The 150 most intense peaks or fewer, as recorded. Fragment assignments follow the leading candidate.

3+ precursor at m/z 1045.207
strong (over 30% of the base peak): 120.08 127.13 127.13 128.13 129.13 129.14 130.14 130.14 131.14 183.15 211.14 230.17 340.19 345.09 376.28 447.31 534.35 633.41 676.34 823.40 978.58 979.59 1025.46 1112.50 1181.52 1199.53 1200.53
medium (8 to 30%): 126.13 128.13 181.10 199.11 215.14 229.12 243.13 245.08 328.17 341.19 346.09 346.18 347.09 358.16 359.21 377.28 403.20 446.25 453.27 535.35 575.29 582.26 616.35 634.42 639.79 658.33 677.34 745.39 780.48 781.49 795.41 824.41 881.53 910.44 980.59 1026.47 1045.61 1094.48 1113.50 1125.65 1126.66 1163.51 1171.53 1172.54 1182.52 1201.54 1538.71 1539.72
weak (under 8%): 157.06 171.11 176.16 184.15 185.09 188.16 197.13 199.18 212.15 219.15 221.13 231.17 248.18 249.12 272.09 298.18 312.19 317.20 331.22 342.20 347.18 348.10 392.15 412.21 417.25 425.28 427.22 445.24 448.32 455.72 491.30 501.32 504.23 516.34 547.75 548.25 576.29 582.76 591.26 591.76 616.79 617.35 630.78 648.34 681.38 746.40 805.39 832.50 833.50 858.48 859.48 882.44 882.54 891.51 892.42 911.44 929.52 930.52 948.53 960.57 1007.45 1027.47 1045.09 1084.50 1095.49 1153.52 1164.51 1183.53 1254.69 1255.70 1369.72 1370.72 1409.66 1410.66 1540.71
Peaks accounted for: 376.28 y1+ +K[+229.1629], 447.31 y2+ +A, 534.35 y3+ +S, 633.41 y4+ +V, 780.48 y5+ +F, 881.53 y6+ +T, 978.58 y7+ +P, 1125.65 y8+ +F, 1254.69 y9+ +E, 1369.72 y10+ +D, 359.21 b1+ +[+229.1629]-E, 446.25 b2+ +S, 575.29 b3+ +E, 676.34 b4+ +T, 823.40 b5+ +F, 910.44 b6+ +S, 1025.46 b7+ +D, 1112.50 b8+ +S, 1199.53 b9+ +S, 1409.66 b11+ +PI, 1538.71 b12+ +E, 516.34 y3-H2O+, 960.57 y7-H2O+, 658.33 b4-H2O+, 805.39 b5-H2O+, 892.42 b6-H2O+, 1007.45 b7-H2O+, 1094.48 b8-H2O+, 1181.52 b9-H2O+, 331.22 a1+, 648.34 a4+, 795.41 a5+, 882.44 a6+, 1084.50 a8+, 1171.53 a9+, 171.11 PT-CO internal, 181.10 PT-H2O internal, 183.15 PI-CO internal, 185.09 SP internal, 199.11 PT internal, 211.14 PI internal, 215.14 IE-CO internal, 221.13 TF-CO internal, 229.12 ID internal, 243.13 IE internal, 245.08 DE internal, 249.12 TF internal, 298.18 SPI internal, 328.17 FPT-H2O internal, 340.19 PIE internal, 342.20 IID internal, 346.18 FPT internal, 358.16 IDE internal, 392.15 DEF internal, 427.22 SPIE internal, 445.24 PTFV internal, 453.27 PIEI internal, 681.38 PIEIID internal, 120.08 F immonium, 230.17 cleaved tag, 126.13 tag reporter, 127.13 tag reporter, 127.13 tag reporter, 128.13 tag reporter, 128.13 tag reporter, 129.13 tag reporter, 129.14 tag reporter, 130.14 tag reporter, 130.14 tag reporter, 131.14 tag reporter, 184.15 PI-CO internal isotope, 212.15 PI internal isotope, 231.17 cleaved tag isotope, 341.19 PIE internal isotope, 347.18 FPT internal isotope, 377.28 y1+ isotope, 448.32 y2+ isotope, 535.35 y3+ isotope, 576.29 b3+ isotope, 634.42 y4+ isotope, 677.34 b4+ isotope, 781.49 y5+ isotope, 824.41 b5+ isotope, 882.54 y6+ isotope, 911.44 b6+ isotope, 979.59 y7+ isotope, 980.59 y7+ 2nd isotope, 1026.47 b7+ isotope, 1027.47 b7+ 2nd isotope, 1095.49 b8-H2O+ isotope, 1113.50 b8+ isotope, 1126.66 y8+ isotope, 1172.54 a9+ isotope, 1182.52 b9-H2O+ isotope, 1183.53 b9-H2O+ 2nd isotope, 1200.53 b9+ isotope, 1201.54 b9+ 2nd isotope, 1255.70 y9+ isotope, 1370.72 y10+ isotope, 1410.66 b11+ isotope, 1539.72 b12+ isotope
Proposed peptide: [+229.1629]-ESETFSDSSPIEIIDEFPTFVSAK[+229.1629] - confident
Modified residues: a TMT 6/10/11-plex tag on the N-terminus and a TMT 6/10/11-plex tag on K24; Molecular formula: C136[13C]8H219N27[15N]2O48; Source protein: Reticulon-4 (Rtn4, Q99P72); Precursor neutral mass: 3132.599 Da; Order not fixed by the main ion series: P10-I11
Further peaks fit a co-eluting peptide: [+229.1629]-SLADELALVDVLEDK[+229.1629]/2 at m/z 1044.60, with 491.30 y2+, 501.32 b3+, 616.35 b4+, 745.39 b5+, 832.50 y5+, 858.48 b6+, 929.52 b7+

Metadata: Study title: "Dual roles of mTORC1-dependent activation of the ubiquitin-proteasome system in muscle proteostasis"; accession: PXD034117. The sample under study is from Mus musculus. Experimental condition: material: skeletal muscle. enzyme=trypsin. Mass spectrometer: Q Exactive HF.